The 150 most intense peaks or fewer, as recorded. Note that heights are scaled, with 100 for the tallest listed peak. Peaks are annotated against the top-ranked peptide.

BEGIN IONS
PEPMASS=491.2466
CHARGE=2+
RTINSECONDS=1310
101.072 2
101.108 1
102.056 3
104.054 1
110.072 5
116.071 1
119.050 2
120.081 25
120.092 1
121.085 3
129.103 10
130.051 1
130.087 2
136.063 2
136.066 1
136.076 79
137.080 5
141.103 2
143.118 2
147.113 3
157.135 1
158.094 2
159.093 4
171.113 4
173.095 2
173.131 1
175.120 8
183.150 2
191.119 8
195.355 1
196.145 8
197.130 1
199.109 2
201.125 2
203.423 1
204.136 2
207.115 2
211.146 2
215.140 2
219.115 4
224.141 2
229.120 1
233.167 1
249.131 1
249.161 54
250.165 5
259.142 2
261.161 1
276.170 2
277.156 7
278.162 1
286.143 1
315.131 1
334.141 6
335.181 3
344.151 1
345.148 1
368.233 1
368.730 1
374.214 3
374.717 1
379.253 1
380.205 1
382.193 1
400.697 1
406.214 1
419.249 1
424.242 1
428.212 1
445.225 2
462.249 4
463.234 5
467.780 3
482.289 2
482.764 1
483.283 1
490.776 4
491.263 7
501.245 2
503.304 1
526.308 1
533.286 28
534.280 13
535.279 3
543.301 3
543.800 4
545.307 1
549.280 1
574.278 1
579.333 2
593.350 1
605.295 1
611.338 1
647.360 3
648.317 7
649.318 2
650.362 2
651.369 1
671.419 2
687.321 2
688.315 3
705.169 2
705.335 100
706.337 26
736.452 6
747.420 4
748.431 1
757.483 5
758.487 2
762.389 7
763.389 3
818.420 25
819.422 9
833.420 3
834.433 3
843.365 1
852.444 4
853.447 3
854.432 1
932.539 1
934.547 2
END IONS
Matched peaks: [(175.120, "y1 +R"), (276.170, "y2 +T"), (462.249, "y3 +W"), (533.286, "y4 +A"), (648.317, "y5 +D"), (705.335, "y6 +G"), (818.420, "y7 +L"), (277.156, "b2 +YL"), (158.094, "y1-NH3"), (445.225, "y3-NH3"), (687.321, "y6-H2O"), (259.142, "b2-H2O"), (688.315, "b6-H2O"), (249.161, "a2"), (143.118, "internal LG-CO"), (171.113, "internal LG"), (286.143, "internal LGD"), (136.076, "immonium Y"), (159.093, "immonium W"), (137.080, "immonium Y isotope"), (250.165, "a2 isotope"), (278.162, "b2 isotope"), (649.318, "y5 isotope"), (706.337, "y6 isotope"), (819.422, "y7 isotope")]
Peptide: YLGDAWTR
Reliability: 99%
Chemical formula: C45H64N12O13
Intensity explained: 60%
Bond coverage: 7 of 7
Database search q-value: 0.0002
Source protein: Biotinyl protein ligase (BPL) and lipoyl protein ligase (LPL), catalytic domain (DEACI_0158, A0A8S0W555)
Location: 259-266
Protein's organism: Acididesulfobacillus acetoxydans
Order not shown by the fragments: none
Apparently also in the isolation window: FADIAGAMGK (2+), giving y1 147.113, y2 204.136, b2 219.115, b3 334.141, y4 406.214, y5 463.234, y7 647.360, y8 762.389, y9 833.420

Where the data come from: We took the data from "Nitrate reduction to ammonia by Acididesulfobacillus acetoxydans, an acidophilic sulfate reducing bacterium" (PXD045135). This sample is of Acididesulfobacillus acetoxydans origin. Sample details: strain: DSM 29876; material: cells; medium: anoxic basal medium with glycerol and yeast extract; time: mid-exponential phase; treatment: nitrate as electron acceptor (20 mM nitrate). Enzyme used for proteolysis: trypsin. Precursors were fragmented using HCD; instrument: Orbitrap Exploris 480.